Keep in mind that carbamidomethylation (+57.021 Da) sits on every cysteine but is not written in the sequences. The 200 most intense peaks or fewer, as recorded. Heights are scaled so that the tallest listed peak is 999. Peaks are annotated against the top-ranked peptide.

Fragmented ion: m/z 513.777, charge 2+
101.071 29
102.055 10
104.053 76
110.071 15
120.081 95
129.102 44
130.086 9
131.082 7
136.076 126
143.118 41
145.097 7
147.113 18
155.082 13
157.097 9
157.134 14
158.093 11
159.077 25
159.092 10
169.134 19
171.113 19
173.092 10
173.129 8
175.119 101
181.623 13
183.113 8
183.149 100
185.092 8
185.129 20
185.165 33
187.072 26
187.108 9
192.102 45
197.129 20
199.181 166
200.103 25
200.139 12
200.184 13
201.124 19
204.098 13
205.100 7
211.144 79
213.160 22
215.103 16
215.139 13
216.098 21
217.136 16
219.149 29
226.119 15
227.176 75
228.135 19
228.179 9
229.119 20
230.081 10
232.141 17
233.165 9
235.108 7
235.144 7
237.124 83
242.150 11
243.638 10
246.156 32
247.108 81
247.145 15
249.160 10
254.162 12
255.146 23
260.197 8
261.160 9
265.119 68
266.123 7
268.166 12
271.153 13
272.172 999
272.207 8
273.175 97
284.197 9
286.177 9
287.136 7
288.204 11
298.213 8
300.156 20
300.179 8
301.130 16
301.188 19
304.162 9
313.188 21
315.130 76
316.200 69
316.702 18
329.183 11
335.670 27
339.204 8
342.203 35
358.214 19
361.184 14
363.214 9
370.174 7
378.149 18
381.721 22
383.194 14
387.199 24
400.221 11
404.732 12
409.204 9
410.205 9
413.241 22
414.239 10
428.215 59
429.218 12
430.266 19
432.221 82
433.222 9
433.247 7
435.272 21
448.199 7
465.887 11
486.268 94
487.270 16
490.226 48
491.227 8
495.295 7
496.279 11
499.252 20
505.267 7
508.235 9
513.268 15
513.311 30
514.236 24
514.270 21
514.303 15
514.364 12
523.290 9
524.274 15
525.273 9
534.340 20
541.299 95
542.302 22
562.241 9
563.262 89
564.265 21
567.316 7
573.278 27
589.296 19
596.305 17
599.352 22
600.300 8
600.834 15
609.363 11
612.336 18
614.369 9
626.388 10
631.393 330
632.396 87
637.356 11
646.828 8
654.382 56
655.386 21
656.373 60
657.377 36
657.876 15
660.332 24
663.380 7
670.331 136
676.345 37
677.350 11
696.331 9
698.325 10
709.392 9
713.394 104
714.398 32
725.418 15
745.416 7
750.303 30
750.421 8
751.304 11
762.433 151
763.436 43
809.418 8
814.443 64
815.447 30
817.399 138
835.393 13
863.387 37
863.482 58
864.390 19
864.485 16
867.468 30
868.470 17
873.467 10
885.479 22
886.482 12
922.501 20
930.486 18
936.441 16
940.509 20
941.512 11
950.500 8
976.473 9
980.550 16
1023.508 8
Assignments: 104.053: immonium M | 120.081: immonium F | 136.076: immonium Y | 158.093: y1-17 | 175.119: y1 | 237.124: a2 | 247.108: b2-18 | 265.119: b2 | 266.123: b2 isotope | 288.204: y2 | 316.200: y5^2 | 316.702: y5^2 isotope | 378.149: b3-18 | 381.721: y6^2 | 429.218: int(TMPV) | 435.272: y3 | 505.267: precursor-17^2 | 534.340: y4 | 614.369: y5-17 | 631.393: y5 | 632.396: y5 isotope | 762.433: y6 | 763.436: y6 isotope | 863.482: y7 | 864.485: y7 isotope
ID: YTMPVFLR
Confidence: 0.99
Formula: C49H75N11O11S
Theoretical neutral mass: 1025.5368 Da
Matched intensity: 23%
Backbone bonds with an ion: 7 of 7
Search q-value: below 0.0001
Probably mixed in: LLDAQLATGGIVDPR (3+, m/z 513.62): 227.176: b2 | 272.172: y2 | 342.203: b3 | 387.199: y3 | 413.241: b4 | 486.268: y4 | 541.299: b5 | 599.352: y5 | 654.382: b6 | 656.373: y6 | 713.394: y7 | 725.418: b7 | 814.443: y8 | 885.479: y9 | 940.509: b10

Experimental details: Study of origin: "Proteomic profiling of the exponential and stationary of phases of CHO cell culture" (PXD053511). Sampled organism(s): Cricetulus griseus. Recorded for this sample: strain: CHO-K1GS (non-antibody producing); material: cell pellet; medium: CD FortiCHO with 4 mM L-glutamine; treatment: cycloheximide before harvest; dose: 100 µg/ml for 5 min; time: 96 h (exponential phase). Enzymatic digestion was performed using trypsin. The instrument in this experiment was Orbitrap Eclipse; ions were fragmented by HCD.